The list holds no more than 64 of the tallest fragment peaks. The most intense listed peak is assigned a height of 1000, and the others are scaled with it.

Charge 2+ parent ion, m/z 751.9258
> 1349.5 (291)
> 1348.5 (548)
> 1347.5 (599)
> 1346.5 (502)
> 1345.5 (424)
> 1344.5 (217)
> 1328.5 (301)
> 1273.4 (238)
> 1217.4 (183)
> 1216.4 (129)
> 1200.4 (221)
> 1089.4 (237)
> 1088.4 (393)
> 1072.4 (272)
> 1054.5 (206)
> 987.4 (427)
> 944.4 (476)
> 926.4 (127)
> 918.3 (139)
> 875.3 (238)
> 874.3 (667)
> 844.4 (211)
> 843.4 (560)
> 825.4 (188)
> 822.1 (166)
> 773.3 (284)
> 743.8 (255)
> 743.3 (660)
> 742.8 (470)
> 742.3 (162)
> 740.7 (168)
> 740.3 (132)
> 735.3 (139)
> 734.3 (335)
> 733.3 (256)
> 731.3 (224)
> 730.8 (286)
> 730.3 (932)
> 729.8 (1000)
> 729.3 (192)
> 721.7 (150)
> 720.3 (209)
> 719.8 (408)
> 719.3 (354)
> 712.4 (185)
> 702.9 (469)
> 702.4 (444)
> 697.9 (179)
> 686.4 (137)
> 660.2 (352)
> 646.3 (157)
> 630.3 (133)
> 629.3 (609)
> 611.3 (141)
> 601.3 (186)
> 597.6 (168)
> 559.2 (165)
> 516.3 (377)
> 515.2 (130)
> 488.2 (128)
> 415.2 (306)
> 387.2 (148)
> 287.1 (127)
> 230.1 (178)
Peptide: (tmt)-GQTLTLTQQQR
Confidence: 99%
Other contenders: none
Precursor error: -3.0 ppm; Backbone bonds with an ion: 10 of 10; Precursor neutral mass: 1501.837 Da
Peak identities: 730.3 = b5, 874.3 = y7, 629.3 = b4, 843.4 = b6, 944.4 = b7, 742.8 = prec-18(2+), 987.4 = y8, 1088.4 = y9, 516.3 = b3, 660.2 = y5, 415.2 = b2, 1328.5 = b10, 773.3 = y6, 1072.4 = b8, 875.3 = y7 isotope, 1089.4 = y9 isotope, 1200.4 = b9, 844.4 = b6 isotope, 1054.5 = b8-18, 825.4 = b6-18, 601.3 = a4, 712.4 = b5-18, 559.2 = y4, 387.2 = a2 or y6(2+), 611.3 = b4-18, 630.3 = b4 isotope, 1216.4 = y10, 488.2 = a3, 287.1 = b1, 926.4 = b7-18

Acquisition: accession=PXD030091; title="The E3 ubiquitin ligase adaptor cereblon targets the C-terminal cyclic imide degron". Organisms in this study: Homo sapiens and Bos taurus. Enzyme: trypsin. Which instrument and fragmentation? Orbitrap Fusion Lumos and CID. Expect fragment mass errors of up to 0.5 m/z.